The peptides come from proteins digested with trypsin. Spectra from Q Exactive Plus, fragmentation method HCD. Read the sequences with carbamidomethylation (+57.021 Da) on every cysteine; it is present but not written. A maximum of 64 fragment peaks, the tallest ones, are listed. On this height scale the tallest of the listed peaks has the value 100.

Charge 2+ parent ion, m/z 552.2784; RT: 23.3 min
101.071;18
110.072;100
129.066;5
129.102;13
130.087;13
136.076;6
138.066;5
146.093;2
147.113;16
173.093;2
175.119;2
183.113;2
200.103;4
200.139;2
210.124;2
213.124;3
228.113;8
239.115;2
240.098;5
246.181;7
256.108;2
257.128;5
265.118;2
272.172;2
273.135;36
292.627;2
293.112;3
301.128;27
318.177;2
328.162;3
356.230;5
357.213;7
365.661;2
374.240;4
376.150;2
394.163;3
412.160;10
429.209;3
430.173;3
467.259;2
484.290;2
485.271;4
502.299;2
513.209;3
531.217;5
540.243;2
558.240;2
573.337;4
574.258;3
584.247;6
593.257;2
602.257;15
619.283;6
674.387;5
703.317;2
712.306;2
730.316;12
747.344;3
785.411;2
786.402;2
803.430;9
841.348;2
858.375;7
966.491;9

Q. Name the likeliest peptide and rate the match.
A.
1) HYETAQQVK - 0.99

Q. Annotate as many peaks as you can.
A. 101.071: Imm-Q, 110.072: Imm-H, 129.102: y1-H2O+, 130.087: y1-NH3+, 136.076: Imm-Y, 147.113: y1+, 173.093: int(TA), 200.103: int(AQ), 246.181: y2+, 265.118: int(YE-CO), 273.135: a2+, 292.627: b5-H2O++, 293.112: int(YE), 301.128: b2+, 328.162: int(AQQ), 356.230: y3-H2O+, 357.213: y3-NH3+, 365.661: b6++, 374.240: y3+, 376.150: int(YET-H2O), 394.163: int(YET), 412.160: b3-H2O+, 429.209: int(TAQQ), 430.173: b3+, 484.290: y4-H2O+, 485.271: y4-NH3+, 502.299: y4+, 513.209: b4-H2O+, 531.217: b4+, 573.337: y5+, 574.258: a5+, 584.247: b5-H2O+, 602.257: b5+, 674.387: y6+, 712.306: b6-H2O+, 730.316: b6+, 785.411: y7-H2O+, 786.402: y7-NH3+, 803.430: y7+, 841.348: b7-NH3+, 858.375: b7+, 966.491: y8+

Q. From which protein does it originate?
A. ATP synthase subunit beta, chloroplastic (atpB, P19366), residues 384 to 392.

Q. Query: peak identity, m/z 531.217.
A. Identity of m/z 531.217: b4+ - the first 4 residues (HYET), charge 1+.